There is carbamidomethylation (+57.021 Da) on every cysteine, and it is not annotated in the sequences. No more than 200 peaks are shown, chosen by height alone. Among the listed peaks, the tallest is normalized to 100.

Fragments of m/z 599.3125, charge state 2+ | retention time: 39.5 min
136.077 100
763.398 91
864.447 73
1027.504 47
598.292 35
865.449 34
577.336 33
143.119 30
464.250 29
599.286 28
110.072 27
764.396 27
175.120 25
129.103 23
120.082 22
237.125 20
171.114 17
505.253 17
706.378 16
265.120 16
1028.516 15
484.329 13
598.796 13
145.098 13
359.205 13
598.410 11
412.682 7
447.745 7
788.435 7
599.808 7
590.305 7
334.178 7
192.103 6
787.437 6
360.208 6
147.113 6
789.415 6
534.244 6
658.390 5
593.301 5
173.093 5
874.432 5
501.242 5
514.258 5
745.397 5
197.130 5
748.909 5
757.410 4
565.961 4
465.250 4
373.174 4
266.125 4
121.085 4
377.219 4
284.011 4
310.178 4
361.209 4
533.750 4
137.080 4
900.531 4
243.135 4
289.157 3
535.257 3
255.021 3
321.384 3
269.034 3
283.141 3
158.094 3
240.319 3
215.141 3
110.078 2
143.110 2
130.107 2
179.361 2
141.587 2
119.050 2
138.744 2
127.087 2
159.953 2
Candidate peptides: {"GLYTGEISTTR": 0.99}
Theoretical neutral mass: 1196.6037 Da
Explained intensity: 65%
Precursor neutral mass: 1196.610 Da
Peak labels: 136.077: imm(Y); 763.398: y7; 864.447: y8; 1027.504: y9; 865.449: y8 iso1; 577.336: y5; 143.119: a2; 464.250: y4; 764.396: y7 iso1; 175.120: y1; 237.125: YT-28 internal; 171.114: b2; 505.253: y9-18^2; 706.378: y6; 265.120: YT internal; 1028.516: y9 iso1; 359.205: y3-18; 590.305: precursor-18^2; 334.178: b3; 360.208: y3-18 iso1; 514.258: y9^2; 745.397: y7-18; 465.250: y4 iso1; 266.125: YT internal iso1; 377.219: y3; 137.080: imm(Y) iso1; 243.135: EI internal; 158.094: y1-17; 215.141: EI-28 internal

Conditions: Sample origin: Homo sapiens. Fragmentation type: HCD.